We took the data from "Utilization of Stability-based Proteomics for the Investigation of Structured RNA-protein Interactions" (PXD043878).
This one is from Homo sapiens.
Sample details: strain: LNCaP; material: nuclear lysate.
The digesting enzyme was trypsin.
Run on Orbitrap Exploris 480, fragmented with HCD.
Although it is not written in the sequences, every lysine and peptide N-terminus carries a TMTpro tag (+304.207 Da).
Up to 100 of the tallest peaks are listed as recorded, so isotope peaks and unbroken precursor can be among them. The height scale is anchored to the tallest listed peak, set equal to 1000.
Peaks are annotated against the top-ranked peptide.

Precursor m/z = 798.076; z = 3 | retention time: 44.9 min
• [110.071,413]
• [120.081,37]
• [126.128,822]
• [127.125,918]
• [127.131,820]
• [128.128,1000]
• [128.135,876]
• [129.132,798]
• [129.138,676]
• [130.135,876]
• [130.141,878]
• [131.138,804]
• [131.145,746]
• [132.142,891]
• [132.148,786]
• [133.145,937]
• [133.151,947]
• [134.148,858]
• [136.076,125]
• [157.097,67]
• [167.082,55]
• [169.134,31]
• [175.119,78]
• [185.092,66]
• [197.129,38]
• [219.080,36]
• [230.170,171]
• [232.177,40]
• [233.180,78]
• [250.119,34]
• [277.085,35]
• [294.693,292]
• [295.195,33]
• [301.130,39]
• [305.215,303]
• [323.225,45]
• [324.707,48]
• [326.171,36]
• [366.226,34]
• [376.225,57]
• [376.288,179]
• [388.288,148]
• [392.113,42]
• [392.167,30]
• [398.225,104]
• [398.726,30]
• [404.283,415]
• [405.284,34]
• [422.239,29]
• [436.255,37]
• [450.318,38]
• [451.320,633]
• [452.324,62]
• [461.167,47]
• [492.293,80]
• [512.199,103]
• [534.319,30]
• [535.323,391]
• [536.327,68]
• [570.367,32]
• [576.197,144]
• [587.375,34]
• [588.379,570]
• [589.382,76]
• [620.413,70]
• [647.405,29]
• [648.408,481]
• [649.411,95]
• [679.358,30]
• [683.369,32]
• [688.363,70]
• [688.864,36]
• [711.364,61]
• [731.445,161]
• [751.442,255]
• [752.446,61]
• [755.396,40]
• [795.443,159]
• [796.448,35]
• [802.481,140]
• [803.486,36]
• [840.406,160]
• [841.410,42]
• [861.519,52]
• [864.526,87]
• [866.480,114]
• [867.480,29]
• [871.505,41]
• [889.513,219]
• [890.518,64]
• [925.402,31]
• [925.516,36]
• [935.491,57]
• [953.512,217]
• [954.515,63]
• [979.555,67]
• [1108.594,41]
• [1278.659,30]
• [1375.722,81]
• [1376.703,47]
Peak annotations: 110.071: imm(H) | 126.128: reporter ion | 127.125: reporter ion | 127.131: reporter ion | 128.128: reporter ion | 128.135: reporter ion | 129.132: reporter ion | 129.138: reporter ion | 130.135: reporter ion | 130.141: reporter ion | 131.138: reporter ion | 131.145: reporter ion | 132.142: reporter ion | 132.148: reporter ion | 133.145: reporter ion | 133.151: reporter ion | 134.148: reporter ion | 136.076: imm(Y) | 157.097: internal-SP-CO | 167.082: internal-SP-H2O | 185.092: internal-SP | 219.080: internal-M(ox)A | 277.085: internal-M(ox)E | 294.693: y2++ | 295.195: y2++ iso1 | 301.130: internal-YH | 305.215: whole tag | 376.225: y3++ | 376.288: a1 | 392.113: internal-M(ox)ED | 392.167: internal-MLM(ox) | 404.283: b1 | 405.284: b1 iso1 | 451.320: y1 | 452.324: y1 iso1 | 461.167: internal-PSM(ox)E | 535.323: b2 | 536.327: b2 iso1 | 570.367: y2-H2O | 576.197: internal-PSM(ox)ED | 588.379: y2 | 589.382: y2 iso1 | 620.413: a3 | 648.408: b3 | 649.411: b3 iso1 | 711.364: y9-H2O++ | 731.445: b4-CH4SO | 751.442: y3 | 752.446: y3 iso1 | 795.443: b4 | 796.448: b4 iso1 | 802.481: b5-CH4SO | 803.486: b5-CH4SO iso1 | 864.526: y4 | 866.480: b5 | 867.480: b5 iso1 | 889.513: b6-CH4SO | 890.518: b6-CH4SO iso1 | 925.516: a6 | 953.512: b6 | 954.515: b6 iso1 | 979.555: y5 | 1108.594: y6 | 1278.659: y8-CH4SO | 1375.722: y9-CH4SO
Putative peptide: VMLM(ox)ASPSM(ox)EDLYHK (prob. 99%)
Modifications: oxidation on M4 and oxidation on M9
Chemical formula: C92[13C]14H172N20[15N]4O31S3
Protein match: Cell division cycle and apoptosis regulator protein 1 (CCAR1, Q8IX12)
Protein positions: 449-463
Residues the ladder does not order: P7-M9